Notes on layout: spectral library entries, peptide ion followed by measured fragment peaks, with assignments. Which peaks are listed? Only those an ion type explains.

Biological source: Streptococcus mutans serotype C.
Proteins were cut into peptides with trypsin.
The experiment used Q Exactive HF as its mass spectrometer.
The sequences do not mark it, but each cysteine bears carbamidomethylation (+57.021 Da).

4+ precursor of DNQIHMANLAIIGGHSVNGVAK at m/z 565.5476
157.134	364	int(LA-CO)
172.072	307	int(NG)
185.128	199	int(LA)
200.139	320	y2-H2O
201.123	252	y2-NH3
214.119	184	int(VN)
218.150	460	y2
228.134	277	int(NL)
230.077	300	b2
252.109	159	int(GGH)
358.136	163	b3
406.225	297	y8^2
434.736	134	y9^2
454.187	263	int(HMAN)
463.246	864	y10^2
488.284	243	y5
510.782	126	y11-H2O^2
519.789	982	y11^2
576.333	293	y12^2
587.356	196	y6
591.256	155	b5-NH3
608.278	305	b5
611.847	200	y13^2
674.384	639	y7
739.324	225	b6
793.339	136	b7-NH3
810.358	281	b7
868.464	227	y9
869.467	244	y9 M+1
896.400	130	a8
924.400	818	b8
925.493	999	y10
1037.487	305	b9
1038.565	361	y11
1108.526	165	b10
Confidence: 0.99

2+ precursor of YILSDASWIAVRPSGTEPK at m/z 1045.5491
244.165	732	y2
249.159	955	a2
277.154	999	b2
355.198	149	y3-H2O
390.236	166	b3
871.463	194	y8
1041.554	659	y10
1154.646	788	y11
1340.732	273	y12
1427.741	644	y13
1498.805	194	y14
1499.803	196	y14 M+1
1700.829	470	y16
1813.910	160	y17
1846.915	241	b17
1847.914	422	b17 M+1
Confidence: 0.99